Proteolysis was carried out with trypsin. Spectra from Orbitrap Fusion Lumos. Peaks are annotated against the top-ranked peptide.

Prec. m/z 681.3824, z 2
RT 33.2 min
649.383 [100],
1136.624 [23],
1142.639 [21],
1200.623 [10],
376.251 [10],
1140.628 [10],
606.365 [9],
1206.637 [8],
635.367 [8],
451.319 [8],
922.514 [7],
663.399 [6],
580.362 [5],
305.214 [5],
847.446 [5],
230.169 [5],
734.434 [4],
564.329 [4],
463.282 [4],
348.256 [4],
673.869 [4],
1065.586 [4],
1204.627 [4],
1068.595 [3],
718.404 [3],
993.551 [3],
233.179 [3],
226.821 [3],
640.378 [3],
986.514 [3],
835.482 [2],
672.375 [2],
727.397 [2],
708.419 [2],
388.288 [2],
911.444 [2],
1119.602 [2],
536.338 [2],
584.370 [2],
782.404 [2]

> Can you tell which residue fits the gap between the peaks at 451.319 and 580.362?
With a residue mass of 129.043, glutamate (E) matches the gap of 129.043.

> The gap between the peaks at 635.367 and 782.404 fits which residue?
The observed gap, 147.037, agrees with the residue mass of methionine (M) with oxidation, 147.035.

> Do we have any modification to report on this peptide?
Yes. On the peptide: a TMTpro tag on the N-terminus, oxidation on M5 and a TMTpro tag on K7.

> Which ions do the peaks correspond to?
- 451.319: y1 +K(tmtpro)
- 580.362: y2 +E
- 727.397: y3 +M(ox)
- 986.514: y6 +STA
- 376.251: b1 +(tmtpro)-A
- 463.282: b2 +S
- 564.329: b3 +T
- 635.367: b4 +A
- 782.404: b5 +M(ox)
- 911.444: b6 +E
- 663.399: y3-CH4SO
- 734.434: y4-CH4SO
- 835.482: y5-CH4SO
- 922.514: y6-CH4SO
- 718.404: b5-CH4SO
- 847.446: b6-CH4SO
- 348.256: a1
- 536.338: a3
- 649.383: parent-CH4SO^2
- 672.375: parent-H2O^2
- 305.214: intact tag

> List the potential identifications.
{"(tmtpro)-ASTAM(ox)EK(tmtpro)": 0.99}